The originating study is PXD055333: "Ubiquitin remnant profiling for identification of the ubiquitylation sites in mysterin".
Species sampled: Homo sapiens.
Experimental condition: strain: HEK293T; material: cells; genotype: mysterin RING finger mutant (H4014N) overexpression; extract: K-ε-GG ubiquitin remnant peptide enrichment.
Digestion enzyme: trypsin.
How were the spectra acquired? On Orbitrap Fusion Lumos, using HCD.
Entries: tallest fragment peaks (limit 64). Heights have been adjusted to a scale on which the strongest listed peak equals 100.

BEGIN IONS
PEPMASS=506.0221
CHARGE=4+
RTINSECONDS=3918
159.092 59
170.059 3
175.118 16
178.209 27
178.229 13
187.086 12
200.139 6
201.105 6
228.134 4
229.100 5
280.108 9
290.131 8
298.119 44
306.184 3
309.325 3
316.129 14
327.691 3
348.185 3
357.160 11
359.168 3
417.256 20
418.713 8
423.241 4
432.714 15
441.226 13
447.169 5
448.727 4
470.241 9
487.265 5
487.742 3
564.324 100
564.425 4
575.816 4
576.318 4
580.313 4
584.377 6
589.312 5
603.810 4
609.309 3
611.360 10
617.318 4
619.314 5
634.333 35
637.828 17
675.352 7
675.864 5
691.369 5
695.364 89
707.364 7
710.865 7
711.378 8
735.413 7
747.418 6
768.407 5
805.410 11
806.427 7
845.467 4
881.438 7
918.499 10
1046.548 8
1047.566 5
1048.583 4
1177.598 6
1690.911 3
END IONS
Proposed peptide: KPFNFLPMQINTNKSK[+114.0429], 70%; else KPFNFLPMQINTNK[+114.0429]SK, 30%
Localization is not certain.
Neutral mass: 2020.059 Da
Peaks accounted for for the leading candidate: 348.19 (y2); 470.24 (b4-NH3); 487.27 (b4); 634.33 (b5); 637.83 (y10^2); 691.37 (y5); 707.36 (b12-H2O^2); 747.42 (b6); 805.41 (y6); 918.50 (y7); 1046.55 (y8); 1177.60 (y9)